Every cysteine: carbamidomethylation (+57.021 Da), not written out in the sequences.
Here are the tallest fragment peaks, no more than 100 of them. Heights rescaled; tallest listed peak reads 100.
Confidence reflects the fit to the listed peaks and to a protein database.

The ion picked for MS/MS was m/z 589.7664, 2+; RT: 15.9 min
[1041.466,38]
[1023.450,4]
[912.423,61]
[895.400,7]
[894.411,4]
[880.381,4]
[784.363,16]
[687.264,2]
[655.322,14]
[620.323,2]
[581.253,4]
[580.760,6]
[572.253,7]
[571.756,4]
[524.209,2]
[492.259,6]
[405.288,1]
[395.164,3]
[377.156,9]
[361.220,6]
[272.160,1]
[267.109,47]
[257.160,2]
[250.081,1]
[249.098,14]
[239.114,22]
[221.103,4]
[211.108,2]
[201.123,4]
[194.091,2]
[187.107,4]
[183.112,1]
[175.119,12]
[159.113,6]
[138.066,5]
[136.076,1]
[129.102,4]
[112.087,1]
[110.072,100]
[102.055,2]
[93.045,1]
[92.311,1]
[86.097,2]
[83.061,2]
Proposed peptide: HEQEYMSVR (confident)
Theoretical neutral mass: 1177.5186 Da; Error: -0.3 ppm; Bond coverage: 7 of 8; Protein: GOLD domain-containing protein (NEZAVI_LOCUS1012, A0A9P0E745); Protein positions: 144-152; Order taken from the database: S7-V8
Interpreted peaks: immonium H (110.072), y7 (912.423), b2 (267.109), y8 (1041.466), a2 (239.114), y6 (784.363), y5 (655.322), b2-H2O (249.098), y1 (175.119), b3-H2O (377.156), y7-NH3 (895.400), int SV-CO (159.113), y4 (492.259), precursor-H2O²⁺ (580.760), y3 (361.220), y8-H2O (1023.450), precursor-NH3²⁺ (581.253), y7-H2O (894.411), int SV (187.107), b3 (395.164), b4 (524.209), y2-NH3 (257.160), immonium E (102.055), immonium Y (136.076), immonium R-NH3 (112.087)

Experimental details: The sample comes from Nezara viridula. Digestion of the proteins employed trypsin. MS instrument: Q Exactive Plus.